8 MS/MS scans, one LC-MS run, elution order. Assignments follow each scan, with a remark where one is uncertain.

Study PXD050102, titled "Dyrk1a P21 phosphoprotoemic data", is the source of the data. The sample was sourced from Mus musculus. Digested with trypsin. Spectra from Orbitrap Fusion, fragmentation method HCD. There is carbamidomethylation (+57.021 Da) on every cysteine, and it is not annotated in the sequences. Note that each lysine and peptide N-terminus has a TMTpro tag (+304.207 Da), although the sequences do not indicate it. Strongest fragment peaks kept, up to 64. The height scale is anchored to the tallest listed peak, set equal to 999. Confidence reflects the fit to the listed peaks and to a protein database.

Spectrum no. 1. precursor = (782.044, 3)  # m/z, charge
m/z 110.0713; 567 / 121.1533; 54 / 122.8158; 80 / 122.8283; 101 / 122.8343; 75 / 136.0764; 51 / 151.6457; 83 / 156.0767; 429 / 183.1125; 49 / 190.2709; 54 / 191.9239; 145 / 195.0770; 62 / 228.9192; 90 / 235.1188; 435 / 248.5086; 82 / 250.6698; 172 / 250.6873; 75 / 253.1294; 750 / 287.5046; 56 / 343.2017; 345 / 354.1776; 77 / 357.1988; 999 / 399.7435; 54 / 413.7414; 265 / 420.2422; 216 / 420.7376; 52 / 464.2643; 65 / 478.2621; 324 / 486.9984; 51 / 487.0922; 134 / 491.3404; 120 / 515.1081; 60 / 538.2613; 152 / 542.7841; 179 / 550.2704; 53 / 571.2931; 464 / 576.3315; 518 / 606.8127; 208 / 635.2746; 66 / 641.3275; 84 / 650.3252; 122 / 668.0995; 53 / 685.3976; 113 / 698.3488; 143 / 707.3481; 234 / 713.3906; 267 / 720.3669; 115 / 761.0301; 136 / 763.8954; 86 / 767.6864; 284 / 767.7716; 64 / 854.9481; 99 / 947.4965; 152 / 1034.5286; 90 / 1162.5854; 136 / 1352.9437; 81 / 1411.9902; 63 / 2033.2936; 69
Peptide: DVGHLEEGASGGLLS[Phospho]PSTPH - 0.99
Modified residues: phosphorylation on S15
Calculated monoisotopic mass: 2343.1069 Da
Species: Mus musculus
Stretches of unproven order: V2-G3, L14-S15, P16-S17
Peak assignments: Imm-H at 110.07, y1 at 156.08, y2-H2O at 235.12, y2 at 253.13, y3 at 354.18, b4++ at 357.20, b5++ at 413.74, b1 at 420.24, b6++ at 478.26, y5 at 538.26, b7++ at 542.78, b8++ at 571.29, b3 at 576.33, b9++ at 606.81, b10-H2O++ at 641.33, b10++ at 650.33, a4 at 685.40, b12-H2O++ at 698.35, b12++ at 707.35, b4 at 713.39, y7-H3PO4 at 720.37, b13++ at 763.90, b15-H3PO4++ at 854.95, y10-H3PO4 at 947.50, y11-H3PO4 at 1034.53, y13-H3PO4 at 1162.59

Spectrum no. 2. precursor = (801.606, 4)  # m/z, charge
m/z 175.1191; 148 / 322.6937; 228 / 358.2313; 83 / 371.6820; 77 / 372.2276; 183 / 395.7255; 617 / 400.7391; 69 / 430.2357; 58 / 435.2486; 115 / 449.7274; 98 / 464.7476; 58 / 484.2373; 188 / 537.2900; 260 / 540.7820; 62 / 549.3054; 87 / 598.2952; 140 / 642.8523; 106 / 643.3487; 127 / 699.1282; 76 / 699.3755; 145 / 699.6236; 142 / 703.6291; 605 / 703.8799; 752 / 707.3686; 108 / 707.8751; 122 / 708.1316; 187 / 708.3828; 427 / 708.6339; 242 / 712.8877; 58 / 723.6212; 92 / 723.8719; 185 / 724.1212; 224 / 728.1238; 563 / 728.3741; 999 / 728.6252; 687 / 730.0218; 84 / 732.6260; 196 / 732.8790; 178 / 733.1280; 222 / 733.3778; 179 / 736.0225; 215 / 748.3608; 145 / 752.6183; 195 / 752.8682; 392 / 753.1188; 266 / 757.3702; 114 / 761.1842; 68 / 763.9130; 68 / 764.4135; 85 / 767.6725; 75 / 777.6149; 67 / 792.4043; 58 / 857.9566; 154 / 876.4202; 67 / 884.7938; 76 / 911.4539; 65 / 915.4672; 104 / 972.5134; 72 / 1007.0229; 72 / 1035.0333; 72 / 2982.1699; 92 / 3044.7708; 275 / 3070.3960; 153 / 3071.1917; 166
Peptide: RNS[Phospho]VGS[Phospho]LDSTIEGSVIS[Phospho]S[Phospho]PRPHQR - 0.35; else RNS[Phospho]VGS[Phospho]LDSTIEGS[Phospho]VISS[Phospho]PRPHQR - 0.25; else RNS[Phospho]VGS[Phospho]LDS[Phospho]TIEGSVISS[Phospho]PRPHQR - 0.20; else RNS[Phospho]VGS[Phospho]LDST[Phospho]IEGSVISS[Phospho]PRPHQR - 0.10
Species: Mus musculus
Peak assignments, taking the likeliest candidate: y1 at 175.12, b3-H3PO4++ at 322.69, b3++ at 371.68, b4-H3PO4++ at 372.23, y6++ at 395.73, b5-H3PO4++ at 400.74, y7-H3PO4++ at 430.24, b5++ at 449.73, b6-H3PO4++ at 484.24, y4 at 537.29, b7-H3PO4++ at 540.78, b8-H3PO4++ at 598.30

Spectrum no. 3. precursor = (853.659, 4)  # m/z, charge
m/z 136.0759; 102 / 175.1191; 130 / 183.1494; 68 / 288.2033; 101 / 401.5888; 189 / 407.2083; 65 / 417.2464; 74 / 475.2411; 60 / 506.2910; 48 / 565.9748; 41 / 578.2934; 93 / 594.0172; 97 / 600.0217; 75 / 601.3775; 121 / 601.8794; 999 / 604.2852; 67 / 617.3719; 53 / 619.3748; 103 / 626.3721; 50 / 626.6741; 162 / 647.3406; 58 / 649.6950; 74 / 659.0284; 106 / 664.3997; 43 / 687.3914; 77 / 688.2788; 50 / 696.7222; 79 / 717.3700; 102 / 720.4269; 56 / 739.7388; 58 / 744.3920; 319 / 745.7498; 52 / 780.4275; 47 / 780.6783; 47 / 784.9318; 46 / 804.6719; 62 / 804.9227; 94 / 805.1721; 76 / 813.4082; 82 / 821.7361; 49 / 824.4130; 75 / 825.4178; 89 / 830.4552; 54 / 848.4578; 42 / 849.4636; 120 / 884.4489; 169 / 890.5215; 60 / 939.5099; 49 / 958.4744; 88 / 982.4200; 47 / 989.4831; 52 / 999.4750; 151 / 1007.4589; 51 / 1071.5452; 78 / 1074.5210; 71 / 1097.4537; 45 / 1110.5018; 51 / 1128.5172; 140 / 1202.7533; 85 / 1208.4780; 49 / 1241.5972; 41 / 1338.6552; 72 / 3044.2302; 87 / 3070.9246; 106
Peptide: ERPKT[Phospho]PPSNLS[Phospho]PIEDAS[Phospho]PTEELR - 0.95
Modified residues: phosphorylation on T5, phosphorylation on S11 and phosphorylation on S17
Calculated monoisotopic mass: 3410.6058 Da
Species: Mus musculus
Stretches of unproven order: E1-N9, L10-E14, A16-S17, T19-E20
Peak assignments: y1 at 175.12, y2 at 288.20, y7-H3PO4++ at 407.21, y3 at 417.25, b9+++ at 565.97, b5-H3PO4++ at 601.88, y5 at 647.34, y6 at 744.39, y7-H3PO4 at 813.41, b9++ at 848.46, y8-H3PO4 at 884.45, b11-H3PO4++ at 939.51, y8 at 982.42, y9-H3PO4 at 999.48, y18-H3PO4++ at 1007.46, y9 at 1097.45, y10-H3PO4 at 1128.52, b5-H3PO4 at 1202.75, y10-H2O at 1208.48, y11-H3PO4 at 1241.60, y12-H3PO4 at 1338.66

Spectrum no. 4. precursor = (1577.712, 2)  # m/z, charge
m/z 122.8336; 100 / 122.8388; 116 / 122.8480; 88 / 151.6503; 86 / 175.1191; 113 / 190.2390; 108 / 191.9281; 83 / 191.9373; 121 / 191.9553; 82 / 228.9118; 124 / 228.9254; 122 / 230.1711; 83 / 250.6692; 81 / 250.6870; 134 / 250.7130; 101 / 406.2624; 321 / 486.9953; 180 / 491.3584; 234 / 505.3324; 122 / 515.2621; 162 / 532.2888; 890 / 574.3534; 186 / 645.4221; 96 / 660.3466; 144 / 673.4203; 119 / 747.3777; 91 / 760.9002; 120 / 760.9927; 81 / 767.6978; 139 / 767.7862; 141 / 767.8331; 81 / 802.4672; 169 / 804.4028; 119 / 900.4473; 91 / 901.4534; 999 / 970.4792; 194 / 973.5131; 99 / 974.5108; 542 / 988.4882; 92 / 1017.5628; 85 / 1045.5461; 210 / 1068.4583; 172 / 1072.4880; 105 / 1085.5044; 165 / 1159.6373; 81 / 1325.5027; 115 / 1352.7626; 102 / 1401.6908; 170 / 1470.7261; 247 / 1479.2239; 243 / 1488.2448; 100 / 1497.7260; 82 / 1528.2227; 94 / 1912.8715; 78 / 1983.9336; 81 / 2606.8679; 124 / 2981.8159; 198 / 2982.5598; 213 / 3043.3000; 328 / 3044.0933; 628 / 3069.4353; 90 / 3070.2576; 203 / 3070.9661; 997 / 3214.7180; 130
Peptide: TVS[Phospho]VEGDAPGSDLSTAVDS[Phospho]PGSQPPYR selected as M+1 - 0.98
Modified residues: phosphorylation on S3 and phosphorylation on S19
Calculated monoisotopic mass: 3152.3913 Da
Species: Mus musculus
Stretches of unproven order: S3-E5, G6-D7, A8-D18, P24-Y26
Peak assignments: y1 at 175.12, b1 at 406.26, b2 at 505.33, y4-NH3 at 515.26, y4 at 532.29, b3-H3PO4 at 574.35, y5 at 660.35, b4-H3PO4 at 673.42, y6 at 747.38, b5-H3PO4 at 802.47, y7 at 804.40, b5 at 900.45, y8 at 901.45, y9-H3PO4 at 970.48, b7-H3PO4 at 974.51, b8-H3PO4 at 1045.55, y9 at 1068.46, b7 at 1072.49, y10-H3PO4 at 1085.50, b12-H3PO4 at 1401.69, precursor-H3PO4++ at 1528.22, y20-H3PO4 at 1983.93

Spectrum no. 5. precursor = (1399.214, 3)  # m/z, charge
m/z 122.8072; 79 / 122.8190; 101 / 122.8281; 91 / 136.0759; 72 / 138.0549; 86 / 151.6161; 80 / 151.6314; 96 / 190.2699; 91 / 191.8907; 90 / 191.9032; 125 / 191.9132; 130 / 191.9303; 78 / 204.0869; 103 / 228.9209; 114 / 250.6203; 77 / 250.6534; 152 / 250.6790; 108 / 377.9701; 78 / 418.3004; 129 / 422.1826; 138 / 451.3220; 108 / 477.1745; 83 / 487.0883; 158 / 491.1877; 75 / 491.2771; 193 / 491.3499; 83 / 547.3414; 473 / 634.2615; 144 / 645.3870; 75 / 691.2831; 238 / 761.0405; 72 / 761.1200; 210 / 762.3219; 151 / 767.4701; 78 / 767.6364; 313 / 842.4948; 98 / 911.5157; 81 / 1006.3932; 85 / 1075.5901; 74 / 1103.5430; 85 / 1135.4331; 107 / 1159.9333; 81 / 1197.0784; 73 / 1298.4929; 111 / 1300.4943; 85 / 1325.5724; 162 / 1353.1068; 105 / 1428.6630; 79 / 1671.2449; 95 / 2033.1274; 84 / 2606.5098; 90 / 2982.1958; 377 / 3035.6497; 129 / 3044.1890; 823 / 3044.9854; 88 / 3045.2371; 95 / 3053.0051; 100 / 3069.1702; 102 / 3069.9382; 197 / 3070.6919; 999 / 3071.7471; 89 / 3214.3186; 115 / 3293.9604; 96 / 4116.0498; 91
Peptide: IEPPTS[Phospho]YVSDGCADGEESDCLTEYEEDAGPDCSR selected as M+1 - 0.50; else IEPPTSY[Phospho]VSDGCADGEESDCLTEYEEDAGPDCSR selected as M+1 - 0.25; else IEPPTSYVS[Phospho]DGCADGEESDCLTEYEEDAGPDCSR selected as M+1 - 0.15
Species: Mus musculus
Peak assignments, taking the likeliest candidate: Imm-Y at 136.08, b1 at 418.30, y3 at 422.18, b2 at 547.34, y5 at 634.26, y6 at 691.28, y7 at 762.32, b5 at 842.49, b6-H3PO4 at 911.52, y9 at 1006.39, y10 at 1135.43, y20++ at 1159.93, y11 at 1298.49

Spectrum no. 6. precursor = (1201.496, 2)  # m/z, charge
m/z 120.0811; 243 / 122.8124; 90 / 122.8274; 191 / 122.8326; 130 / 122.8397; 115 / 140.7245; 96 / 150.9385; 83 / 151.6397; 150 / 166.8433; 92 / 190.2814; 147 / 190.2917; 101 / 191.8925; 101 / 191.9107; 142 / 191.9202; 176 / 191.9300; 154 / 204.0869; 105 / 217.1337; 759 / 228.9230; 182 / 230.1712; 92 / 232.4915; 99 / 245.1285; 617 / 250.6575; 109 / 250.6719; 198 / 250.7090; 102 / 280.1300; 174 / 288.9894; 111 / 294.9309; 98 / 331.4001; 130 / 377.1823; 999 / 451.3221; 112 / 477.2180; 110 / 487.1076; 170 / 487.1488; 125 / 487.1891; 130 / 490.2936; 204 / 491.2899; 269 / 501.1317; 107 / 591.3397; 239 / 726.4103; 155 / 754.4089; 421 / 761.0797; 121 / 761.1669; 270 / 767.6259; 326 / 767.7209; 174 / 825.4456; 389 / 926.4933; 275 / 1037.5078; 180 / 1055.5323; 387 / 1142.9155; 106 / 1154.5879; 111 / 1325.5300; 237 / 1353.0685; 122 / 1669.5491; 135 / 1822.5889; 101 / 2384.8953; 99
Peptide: GQTYATEWS[Phospho]DDESGNPFGG - 0.55; else GQTYATEWSDDES[Phospho]GNPFGG - 0.35
Species: Mus musculus
Peak assignments, taking the likeliest candidate: Imm-F at 120.08, y3 at 280.13, y4 at 377.18, b2 at 490.29, b3 at 591.34, a4 at 726.41, b4 at 754.41, b5 at 825.45, b6 at 926.49, b7 at 1055.53

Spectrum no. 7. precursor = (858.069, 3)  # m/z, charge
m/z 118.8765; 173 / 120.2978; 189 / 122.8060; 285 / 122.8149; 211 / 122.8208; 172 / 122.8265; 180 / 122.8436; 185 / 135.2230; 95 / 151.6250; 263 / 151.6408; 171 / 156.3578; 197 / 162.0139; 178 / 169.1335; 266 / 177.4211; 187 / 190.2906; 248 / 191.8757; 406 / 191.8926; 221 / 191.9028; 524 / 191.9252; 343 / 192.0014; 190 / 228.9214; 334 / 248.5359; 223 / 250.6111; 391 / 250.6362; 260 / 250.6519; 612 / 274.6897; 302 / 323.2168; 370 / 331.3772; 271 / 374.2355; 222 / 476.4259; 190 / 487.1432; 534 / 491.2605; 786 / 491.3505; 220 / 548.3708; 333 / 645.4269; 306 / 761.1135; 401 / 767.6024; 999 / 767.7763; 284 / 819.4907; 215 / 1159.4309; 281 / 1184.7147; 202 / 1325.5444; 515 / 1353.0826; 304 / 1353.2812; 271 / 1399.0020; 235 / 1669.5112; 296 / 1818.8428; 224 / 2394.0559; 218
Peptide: no reliable match

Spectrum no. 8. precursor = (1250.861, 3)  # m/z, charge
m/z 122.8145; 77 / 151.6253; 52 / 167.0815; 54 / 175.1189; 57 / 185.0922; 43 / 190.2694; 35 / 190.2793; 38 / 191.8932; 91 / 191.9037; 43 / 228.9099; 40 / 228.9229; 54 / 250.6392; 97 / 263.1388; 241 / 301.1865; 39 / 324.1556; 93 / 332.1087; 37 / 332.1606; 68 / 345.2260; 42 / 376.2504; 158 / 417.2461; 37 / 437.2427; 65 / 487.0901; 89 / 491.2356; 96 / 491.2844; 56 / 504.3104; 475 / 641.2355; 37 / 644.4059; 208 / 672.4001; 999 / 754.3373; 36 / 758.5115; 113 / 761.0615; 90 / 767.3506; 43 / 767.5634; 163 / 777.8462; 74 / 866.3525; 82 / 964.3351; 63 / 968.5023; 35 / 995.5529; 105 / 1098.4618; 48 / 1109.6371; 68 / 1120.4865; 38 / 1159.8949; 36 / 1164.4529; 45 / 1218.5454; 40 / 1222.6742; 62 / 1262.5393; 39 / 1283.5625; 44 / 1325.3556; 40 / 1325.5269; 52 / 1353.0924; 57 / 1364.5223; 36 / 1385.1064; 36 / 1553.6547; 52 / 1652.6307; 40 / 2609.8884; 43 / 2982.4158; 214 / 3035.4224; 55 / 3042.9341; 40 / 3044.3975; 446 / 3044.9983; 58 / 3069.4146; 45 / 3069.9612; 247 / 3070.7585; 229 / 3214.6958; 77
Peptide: AQPAPPELNSESEDYS[Phospho]PSSSETVRS[Phospho]PNS[Phospho]PF - 0.50; else AQPAPPELNS[Phospho]ESEDYSPSSSETVRS[Phospho]PNS[Phospho]PF - 0.15; else AQPAPPELNSES[Phospho]EDYSPSSSETVRS[Phospho]PNS[Phospho]PF - 0.10
Peak assignments, taking the likeliest candidate: y2 at 263.14, PPE internal at 324.16, SED internal at 332.11, y3-H3PO4 at 332.16, b1 at 376.25, PPEL internal at 437.24, b2 at 504.31, y5 at 641.24, a4 at 644.41, b4 at 672.40, y7-H3PO4 at 866.35, y7 at 964.34, b7 at 995.55, y9 at 1164.45, b9 at 1222.67, y14-H3PO4 at 1553.65